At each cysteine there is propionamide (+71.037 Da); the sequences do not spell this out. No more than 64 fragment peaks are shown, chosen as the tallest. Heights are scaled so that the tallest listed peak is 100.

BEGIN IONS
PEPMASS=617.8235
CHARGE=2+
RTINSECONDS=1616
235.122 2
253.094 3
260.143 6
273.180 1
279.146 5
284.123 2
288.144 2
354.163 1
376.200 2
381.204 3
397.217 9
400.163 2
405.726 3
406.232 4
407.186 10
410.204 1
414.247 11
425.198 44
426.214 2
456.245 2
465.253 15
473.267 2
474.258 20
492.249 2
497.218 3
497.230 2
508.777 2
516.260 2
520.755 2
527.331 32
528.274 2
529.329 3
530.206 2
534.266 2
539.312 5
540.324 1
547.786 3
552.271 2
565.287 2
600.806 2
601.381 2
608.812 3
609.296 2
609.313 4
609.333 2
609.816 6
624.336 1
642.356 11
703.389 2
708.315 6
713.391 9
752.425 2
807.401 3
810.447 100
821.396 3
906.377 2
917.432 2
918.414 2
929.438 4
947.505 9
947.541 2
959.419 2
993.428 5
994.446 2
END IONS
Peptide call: CIHPADIPAAR, probability 99%
Mods: only the fixed ones | Backbone bonds with an ion: 6 of 10 | Protein's organism: Homo sapiens | Neutral mass: 1233.632 Da | Order not shown by the fragments: C1-I2, P8-R11
Interpreted peaks: 260.143 a2, 284.123 internal-PAD, 288.144 b5-H2O^2, 397.217 y4-NH3, 405.726 y8^2, 407.186 b3-H2O, 414.247 y4, 425.198 b3, 465.253 y9-H2O^2, 474.258 y9^2, 527.331 y5, 608.812 prec-H2O^2, 609.313 prec-NH3^2, 609.816 prec-NH3^2 isotope, 642.356 y6, 708.315 b6, 713.391 y7, 810.447 y8, 821.396 b7, 947.505 y9

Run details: Species of origin: Homo sapiens. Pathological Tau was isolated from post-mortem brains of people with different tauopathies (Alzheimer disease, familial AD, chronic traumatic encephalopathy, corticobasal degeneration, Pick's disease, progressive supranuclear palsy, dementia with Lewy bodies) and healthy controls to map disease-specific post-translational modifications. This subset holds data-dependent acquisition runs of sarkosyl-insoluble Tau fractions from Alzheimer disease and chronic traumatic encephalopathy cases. The sample: material: cerebral cortex; clinical group: chronic traumatic encephalopathy; extract: sarkosyl-insoluble fraction. Digest: trypsin. Source instrument: timsTOF Pro.